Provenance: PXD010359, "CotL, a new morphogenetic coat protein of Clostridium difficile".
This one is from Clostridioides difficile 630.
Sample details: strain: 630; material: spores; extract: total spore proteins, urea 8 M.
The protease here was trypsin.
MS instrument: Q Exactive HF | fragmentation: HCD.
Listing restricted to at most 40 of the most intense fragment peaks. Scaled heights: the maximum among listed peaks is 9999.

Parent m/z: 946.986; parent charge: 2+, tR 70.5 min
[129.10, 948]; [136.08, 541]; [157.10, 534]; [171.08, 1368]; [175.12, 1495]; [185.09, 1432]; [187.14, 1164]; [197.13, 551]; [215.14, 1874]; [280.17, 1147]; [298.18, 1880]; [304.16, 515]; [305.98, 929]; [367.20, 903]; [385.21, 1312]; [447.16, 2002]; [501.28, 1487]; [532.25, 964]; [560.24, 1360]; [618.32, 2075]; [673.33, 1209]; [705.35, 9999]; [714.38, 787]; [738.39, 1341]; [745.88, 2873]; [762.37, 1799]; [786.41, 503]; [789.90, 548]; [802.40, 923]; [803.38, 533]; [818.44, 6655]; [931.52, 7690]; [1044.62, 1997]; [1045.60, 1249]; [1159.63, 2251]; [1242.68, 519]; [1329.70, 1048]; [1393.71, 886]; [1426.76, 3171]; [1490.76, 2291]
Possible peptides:
  LTTSPSM[Oxidation]DILISSNLER | near certain
From protein: Threonine synthase (thrC, Q185Q9)
Protein positions: 313-329
Species: Clostridioides difficile
Residues whose order the peaks leave open: L1-T2, T3-S4, S6-M7, S13-L15
Ions assigned:
[129.10, 948] <unknown>; [136.08, 541] <unknown>; [157.10, 534] <internal SP-CO>; [171.08, 1368] <unknown>; [175.12, 1495] <y1>; [185.09, 1432] <internal SP>; [187.14, 1164] <a2>; [197.13, 551] <b2-H2O>; [215.14, 1874] <b2>; [280.17, 1147] <unknown>; [298.18, 1880] <b3-H2O>; [304.16, 515] <y2>; [305.98, 929] <unknown>; [367.20, 903] <unknown>; [385.21, 1312] <b4-H2O>; [447.16, 2002] <internal PSM[Oxidation]D>; [501.28, 1487] <unknown>; [532.25, 964] <unknown>; [560.24, 1360] <internal PSM[Oxidation]DI>; [618.32, 2075] <y5>; [673.33, 1209] <internal PSM[Oxidation]DIL>; [705.35, 9999] <y6>; [714.38, 787] <unknown>; [738.39, 1341] <unknown>; [745.88, 2873] <y13++>; [762.37, 1799] <unknown>; [786.41, 503] <unknown>; [789.90, 548] <unknown>; [802.40, 923] <unknown>; [803.38, 533] <unknown>; [818.44, 6655] <y7>; [931.52, 7690] <y8>; [1044.62, 1997] <y9>; [1045.60, 1249] <unknown>; [1159.63, 2251] <y10>; [1242.68, 519] <y11-CH4SO>; [1329.70, 1048] <y12-CH4SO>; [1393.71, 886] <y12>; [1426.76, 3171] <y13-CH4SO>; [1490.76, 2291] <y13>